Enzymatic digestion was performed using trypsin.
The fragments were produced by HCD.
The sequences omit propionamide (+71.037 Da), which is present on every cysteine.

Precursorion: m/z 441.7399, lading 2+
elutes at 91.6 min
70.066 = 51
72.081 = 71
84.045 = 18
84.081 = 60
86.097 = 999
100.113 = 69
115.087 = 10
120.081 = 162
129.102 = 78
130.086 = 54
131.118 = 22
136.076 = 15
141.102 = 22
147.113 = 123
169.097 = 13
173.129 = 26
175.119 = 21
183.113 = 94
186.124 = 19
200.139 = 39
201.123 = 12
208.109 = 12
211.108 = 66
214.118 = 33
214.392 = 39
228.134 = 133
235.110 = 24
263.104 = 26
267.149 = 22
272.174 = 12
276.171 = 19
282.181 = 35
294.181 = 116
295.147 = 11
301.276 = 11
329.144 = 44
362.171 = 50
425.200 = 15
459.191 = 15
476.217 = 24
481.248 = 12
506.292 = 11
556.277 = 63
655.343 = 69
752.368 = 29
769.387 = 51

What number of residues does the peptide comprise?
7 residues long.

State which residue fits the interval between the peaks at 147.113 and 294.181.
Gap 147.068: phenylalanine (F), residue mass 147.068.

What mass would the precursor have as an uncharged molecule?
Taking the proton mass 1.00728 off the m/z and then multiplying by 2 gives 881.465 Da.

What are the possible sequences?
LNVDFFK
Assignment confidence: fairly high

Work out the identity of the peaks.
imm(V) 72.081, imm(K-NH3) 84.081, imm(L/I) 86.097, imm(F) 120.081, y1-H2O 129.102, y1-NH3 130.086, y1 147.113, internal-NV-CO 186.124, a2 200.139, b2-NH3 211.108, internal-NV 214.118, b2 228.134, internal-DF-CO 235.110, internal-DF 263.104, y2-H2O 276.171, y2 294.181, internal-NVD 329.144, internal-VDF 362.171, b4-NH3 425.200, y4 556.277, y5 655.343, y6 769.387

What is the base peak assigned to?
What appears at m/z 86.097 is imm(L/I), namely the immonium ion of leucine or isoleucine.